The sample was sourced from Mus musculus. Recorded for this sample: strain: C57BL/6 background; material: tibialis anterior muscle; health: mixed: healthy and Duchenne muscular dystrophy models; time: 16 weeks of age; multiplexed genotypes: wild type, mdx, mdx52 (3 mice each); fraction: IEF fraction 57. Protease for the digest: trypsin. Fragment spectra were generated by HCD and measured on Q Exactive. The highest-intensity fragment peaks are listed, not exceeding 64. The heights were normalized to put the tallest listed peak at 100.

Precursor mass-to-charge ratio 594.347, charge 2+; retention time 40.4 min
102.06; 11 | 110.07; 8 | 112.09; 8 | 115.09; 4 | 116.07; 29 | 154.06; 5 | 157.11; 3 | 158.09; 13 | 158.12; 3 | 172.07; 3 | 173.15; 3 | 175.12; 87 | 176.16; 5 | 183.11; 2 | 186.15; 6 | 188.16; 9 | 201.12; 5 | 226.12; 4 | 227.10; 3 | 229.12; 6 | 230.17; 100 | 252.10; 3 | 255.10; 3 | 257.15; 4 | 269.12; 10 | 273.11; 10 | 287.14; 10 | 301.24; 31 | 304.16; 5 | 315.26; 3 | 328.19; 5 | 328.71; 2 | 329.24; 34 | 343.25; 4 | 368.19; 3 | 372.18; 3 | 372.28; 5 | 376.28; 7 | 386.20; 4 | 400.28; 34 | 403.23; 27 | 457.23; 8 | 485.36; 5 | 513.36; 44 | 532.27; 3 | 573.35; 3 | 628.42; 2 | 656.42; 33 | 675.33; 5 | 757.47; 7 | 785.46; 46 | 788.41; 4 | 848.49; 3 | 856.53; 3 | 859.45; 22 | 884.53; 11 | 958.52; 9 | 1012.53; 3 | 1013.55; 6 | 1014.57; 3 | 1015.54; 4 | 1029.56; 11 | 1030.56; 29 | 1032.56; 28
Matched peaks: 102.06 E immonium, 112.09 R-NH3 immonium, 157.11 y1-H2O+, 158.09 y1-NH3+, 175.12 y1+, 201.12 internal EV-CO, 229.12 internal EV, 230.17 cleaved tag, 255.10 internal E[+14.0157]E-H2O, 257.15 internal LE[+14.0157], 273.11 internal E[+14.0157]E, 287.14 y2-NH3+, 301.24 a1+, 304.16 y2+, 328.19 internal ALE[+14.0157], 329.24 b1+, 372.18 internal E[+14.0157]EV, 372.28 a2+, 386.20 y3-NH3+, 400.28 b2+, 403.23 y3+, 457.23 internal ALE[+14.0157]E, 485.36 a3+, 513.36 b3+, 532.27 y4+, 628.42 a4+, 656.42 b4+, 675.33 y5+, 757.47 a5+, 785.46 b5+, 788.41 y6+, 856.53 a6+, 859.45 y7+, 884.53 b6+
Leading candidate: [+229.1629]-VALE[+14.0157]EVER (0.90)
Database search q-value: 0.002
Source protein: Plectin (Plec, Q9QXS1)
Species: Mus musculus
Observed mass: 1186.679 Da
Order taken from the database: none